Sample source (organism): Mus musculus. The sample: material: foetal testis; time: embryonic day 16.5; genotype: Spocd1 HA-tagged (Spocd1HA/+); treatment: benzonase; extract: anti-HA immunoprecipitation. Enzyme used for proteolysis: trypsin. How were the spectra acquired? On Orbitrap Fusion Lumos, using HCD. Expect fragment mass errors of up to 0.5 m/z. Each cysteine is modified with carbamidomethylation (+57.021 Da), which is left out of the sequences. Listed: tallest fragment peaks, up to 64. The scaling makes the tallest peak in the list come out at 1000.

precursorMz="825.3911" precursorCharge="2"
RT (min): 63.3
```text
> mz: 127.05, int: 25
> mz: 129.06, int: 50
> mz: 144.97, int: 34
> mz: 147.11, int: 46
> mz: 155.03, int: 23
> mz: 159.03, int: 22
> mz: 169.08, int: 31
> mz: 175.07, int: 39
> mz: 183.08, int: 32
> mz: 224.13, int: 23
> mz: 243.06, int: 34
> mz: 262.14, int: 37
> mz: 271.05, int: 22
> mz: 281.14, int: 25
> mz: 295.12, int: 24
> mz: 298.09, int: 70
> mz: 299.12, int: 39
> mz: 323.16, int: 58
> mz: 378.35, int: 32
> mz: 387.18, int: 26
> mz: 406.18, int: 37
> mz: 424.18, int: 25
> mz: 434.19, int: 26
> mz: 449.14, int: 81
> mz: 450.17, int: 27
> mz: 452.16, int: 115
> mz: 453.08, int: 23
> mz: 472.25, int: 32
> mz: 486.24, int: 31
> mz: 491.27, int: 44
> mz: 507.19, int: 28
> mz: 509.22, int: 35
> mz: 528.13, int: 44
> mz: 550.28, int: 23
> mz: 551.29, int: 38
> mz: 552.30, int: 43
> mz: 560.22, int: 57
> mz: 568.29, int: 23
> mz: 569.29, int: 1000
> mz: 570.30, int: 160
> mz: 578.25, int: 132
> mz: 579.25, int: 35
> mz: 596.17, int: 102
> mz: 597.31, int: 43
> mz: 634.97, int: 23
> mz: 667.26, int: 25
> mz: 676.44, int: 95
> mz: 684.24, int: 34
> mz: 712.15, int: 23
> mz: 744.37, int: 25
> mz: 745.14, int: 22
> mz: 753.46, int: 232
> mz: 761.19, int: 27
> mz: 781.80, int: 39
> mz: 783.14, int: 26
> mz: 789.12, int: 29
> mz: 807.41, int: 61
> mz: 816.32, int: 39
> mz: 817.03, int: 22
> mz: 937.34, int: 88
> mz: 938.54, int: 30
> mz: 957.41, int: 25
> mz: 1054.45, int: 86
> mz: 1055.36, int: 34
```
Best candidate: SGPGPAEPGSEDPPLSR (99%)
Mods: none
Chemical formula: C69H108N20O27
Monoisotopic mass: 1648.7693 Da
Precursor mass error: -1.0 ppm
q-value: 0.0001
Source protein: Egl nine homolog 1 (Egln1, Q91YE3)
Location: 114-130
Fragment ions:
```text
> mz: 127.05, int: 25 b2-H2O
> mz: 129.06, int: 50 none
> mz: 144.97, int: 34 b2
> mz: 147.11, int: 46 none
> mz: 155.03, int: 23 none
> mz: 159.03, int: 22 none
> mz: 169.08, int: 31 none
> mz: 175.07, int: 39 y1
> mz: 183.08, int: 32 none
> mz: 224.13, int: 23 b3-H2O
> mz: 243.06, int: 34 none
> mz: 262.14, int: 37 y2
> mz: 271.05, int: 22 a4
> mz: 281.14, int: 25 b4-H2O
> mz: 295.12, int: 24 none
> mz: 298.09, int: 70 none
> mz: 299.12, int: 39 b4
> mz: 323.16, int: 58 none
> mz: 378.35, int: 32 none
> mz: 387.18, int: 26 none
> mz: 406.18, int: 37 none
> mz: 424.18, int: 25 none
> mz: 434.19, int: 26 none
> mz: 449.14, int: 81 b6-H2O
> mz: 450.17, int: 27 none
> mz: 452.16, int: 115 none
> mz: 453.08, int: 23 none
> mz: 472.25, int: 32 y4
> mz: 486.24, int: 31 none
> mz: 491.27, int: 44 none
> mz: 507.19, int: 28 none
> mz: 509.22, int: 35 none
> mz: 528.13, int: 44 none
> mz: 550.28, int: 23 none
> mz: 551.29, int: 38 y5-H2O
> mz: 552.30, int: 43 y5-NH3
> mz: 560.22, int: 57 none
> mz: 568.29, int: 23 a7
> mz: 569.29, int: 1000 y5
> mz: 570.30, int: 160 y5 M+1
> mz: 578.25, int: 132 b7-H2O
> mz: 579.25, int: 35 b7-H2O M+1
> mz: 596.17, int: 102 b7
> mz: 597.31, int: 43 b7 M+1
> mz: 634.97, int: 23 none
> mz: 667.26, int: 25 none
> mz: 676.44, int: 95 y13++
> mz: 684.24, int: 34 y6
> mz: 712.15, int: 23 none
> mz: 744.37, int: 25 none
> mz: 745.14, int: 22 none
> mz: 753.46, int: 232 y15++
> mz: 761.19, int: 27 none
> mz: 781.80, int: 39 y16++
> mz: 783.14, int: 26 none
> mz: 789.12, int: 29 none
> mz: 807.41, int: 61 none
> mz: 816.32, int: 39 none
> mz: 817.03, int: 22 none
> mz: 937.34, int: 88 none
> mz: 938.54, int: 30 none
> mz: 957.41, int: 25 y9
> mz: 1054.45, int: 86 y10
> mz: 1055.36, int: 34 y10 M+1
```